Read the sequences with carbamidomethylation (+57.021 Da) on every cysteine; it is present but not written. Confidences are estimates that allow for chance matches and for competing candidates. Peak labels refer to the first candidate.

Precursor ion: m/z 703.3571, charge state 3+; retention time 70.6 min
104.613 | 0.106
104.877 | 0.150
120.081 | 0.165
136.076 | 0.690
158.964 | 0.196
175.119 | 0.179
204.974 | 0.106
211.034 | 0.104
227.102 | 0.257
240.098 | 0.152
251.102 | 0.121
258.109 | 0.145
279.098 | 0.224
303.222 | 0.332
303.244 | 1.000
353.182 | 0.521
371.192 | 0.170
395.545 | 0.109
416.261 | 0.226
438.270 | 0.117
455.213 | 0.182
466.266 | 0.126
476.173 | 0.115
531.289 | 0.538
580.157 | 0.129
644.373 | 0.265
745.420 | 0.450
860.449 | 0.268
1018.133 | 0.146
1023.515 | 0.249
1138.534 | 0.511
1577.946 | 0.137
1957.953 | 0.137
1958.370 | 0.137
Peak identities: imm. Y (136.076); y4 (531.289); b3-H2O (353.182); y9 (1138.534); y6 (745.420); y7 (860.449); y5 (644.373); PE internal (227.102); y8 (1023.515); y3 (416.261); DY internal (279.098); PEID internal (455.213); y1 (175.119); b3 (371.192); imm. F (120.081); b2-H2O (240.098); b2 (258.109); b4-H2O (466.266); DY-CO internal (251.102)
Ranking:
* EQLIFPEIDYDTIDQIR [99%]
Modified residues: none
Formula: C95H146N22O32
Calculated monoisotopic mass: 2107.0474 Da
Error: +1.0 ppm
Matched intensity: 64%
Cleavages seen: 10 of 16
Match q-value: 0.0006
Protein's organism: Synechocystis sp.
Neutral mass: 2107.049 Da
Residues whose order the peaks leave open: E1-Q2, I4-I8, Q15-I16

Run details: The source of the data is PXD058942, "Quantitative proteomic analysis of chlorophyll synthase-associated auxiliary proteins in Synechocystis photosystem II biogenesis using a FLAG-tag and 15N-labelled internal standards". Sampled organism(s): Synechocystis sp. PCC 6803. The study examines how chlorophyll synthase (ChlG) associates with Ycf39 and the high-light-inducible proteins HliC and HliD during photosystem II biogenesis in Synechocystis. FLAG-tagged ChlG complexes were pulled down from thylakoid membranes and quantified by mass spectrometry against 15N-labelled artificial protein standards. The deposited runs are two replicate pulldowns from the HliC knock-out strain after a shift to high light. Conditions of this sample: strain: FLAG-ChlG/ΔchlG/ΔhliC; genotype: FLAG-tagged ChlG, chlG deletion, hliC knockout; material: thylakoid membranes; treatment: high light (300 µmol photons m-2 s-1); time: 2 h high light; medium: BG11; extract: anti-FLAG pulldown of FLAG-ChlG complexes. Digestion of the proteins employed trypsin. The instrument was Q Exactive HF.